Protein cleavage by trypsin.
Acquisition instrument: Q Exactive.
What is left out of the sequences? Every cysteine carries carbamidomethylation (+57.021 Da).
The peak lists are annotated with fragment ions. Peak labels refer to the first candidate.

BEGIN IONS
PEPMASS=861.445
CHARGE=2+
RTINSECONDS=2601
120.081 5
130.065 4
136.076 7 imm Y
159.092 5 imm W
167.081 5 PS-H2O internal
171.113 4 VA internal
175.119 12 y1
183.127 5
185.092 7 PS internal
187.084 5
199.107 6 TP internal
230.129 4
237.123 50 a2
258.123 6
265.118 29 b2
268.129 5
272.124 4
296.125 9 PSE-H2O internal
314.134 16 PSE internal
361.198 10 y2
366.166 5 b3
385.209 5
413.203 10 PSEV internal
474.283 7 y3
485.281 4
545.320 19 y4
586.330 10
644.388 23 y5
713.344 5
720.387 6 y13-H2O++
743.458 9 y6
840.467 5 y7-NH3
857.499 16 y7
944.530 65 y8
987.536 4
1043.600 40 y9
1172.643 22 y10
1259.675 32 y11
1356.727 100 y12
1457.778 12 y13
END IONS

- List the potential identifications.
  TYTPSEVSNVVALWR
P(correct): 99%
Other possibilities: -